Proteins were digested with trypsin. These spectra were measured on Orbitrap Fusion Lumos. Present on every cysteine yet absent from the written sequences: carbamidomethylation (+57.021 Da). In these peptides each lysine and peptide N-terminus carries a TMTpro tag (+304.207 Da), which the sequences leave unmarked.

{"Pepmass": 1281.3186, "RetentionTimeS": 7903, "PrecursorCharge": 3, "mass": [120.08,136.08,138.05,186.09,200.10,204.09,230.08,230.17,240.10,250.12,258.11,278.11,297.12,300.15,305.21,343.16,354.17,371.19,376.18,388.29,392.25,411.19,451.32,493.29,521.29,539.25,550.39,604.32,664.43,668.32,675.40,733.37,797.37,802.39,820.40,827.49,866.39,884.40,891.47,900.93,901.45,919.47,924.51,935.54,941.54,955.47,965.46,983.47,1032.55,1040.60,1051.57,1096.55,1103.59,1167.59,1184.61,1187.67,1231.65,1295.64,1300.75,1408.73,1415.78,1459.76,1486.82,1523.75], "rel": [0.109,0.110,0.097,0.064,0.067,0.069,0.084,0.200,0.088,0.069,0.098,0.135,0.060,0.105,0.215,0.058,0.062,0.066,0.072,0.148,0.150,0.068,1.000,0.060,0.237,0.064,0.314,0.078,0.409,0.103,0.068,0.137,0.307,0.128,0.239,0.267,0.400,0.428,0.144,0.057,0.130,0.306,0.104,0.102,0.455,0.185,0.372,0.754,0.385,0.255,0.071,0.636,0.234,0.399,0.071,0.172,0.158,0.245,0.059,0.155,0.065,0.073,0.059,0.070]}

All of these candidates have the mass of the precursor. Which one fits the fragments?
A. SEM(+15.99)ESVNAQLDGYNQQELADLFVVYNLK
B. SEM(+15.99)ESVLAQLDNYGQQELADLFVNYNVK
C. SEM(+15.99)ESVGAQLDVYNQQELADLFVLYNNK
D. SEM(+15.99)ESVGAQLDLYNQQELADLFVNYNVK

Choose B, SEM(+15.99)ESVLAQLDNYGQQELADLFVNYNVK. Matched b and y ions by option: 7 for A, 21 for B, 7 for C and 16 for D.

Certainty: firm
Ion assignments: y1 at 451.32 | y2 at 550.39 | y3 at 664.43 | y4 at 827.49 | y5 at 941.54 | y6 at 1040.60 | y7 at 1187.67 | y8 at 1300.75 | y9 at 1415.78 | y10 at 1486.82 | b1 at 392.25 | b2 at 521.29 | b3 at 668.32 | b4 at 797.37 | b5 at 884.40 | b6 at 983.47 | b7 at 1096.55 | b8 at 1167.59 | b9 at 1295.64 | b10 at 1408.73 | b11 at 1523.75 | y5-NH3 at 924.51 | b3-CH4SO at 604.32 | b4-CH4SO at 733.37 | b5-CH4SO at 820.40 | b5-H2O at 866.39 | b6-CH4SO at 919.47 | b6-H2O at 965.46 | b7-CH4SO at 1032.55 | b8-CH4SO at 1103.59 | b9-CH4SO at 1231.65 | b11-CH4SO at 1459.76 | a2 at 493.29 | a6 at 955.47 | GQ internal at 186.09 | AQ internal at 200.10 | DN internal at 230.08 | QE-H2O internal at 240.10 | NY-CO internal at 250.12 | QE internal at 258.11 | NY internal at 278.11 | LAD internal at 300.15 | LDN internal at 343.16 | QEL internal at 371.19 | DLF internal at 376.18 | imm(F) at 120.08 | imm(Y) at 136.08 | whole tag at 305.21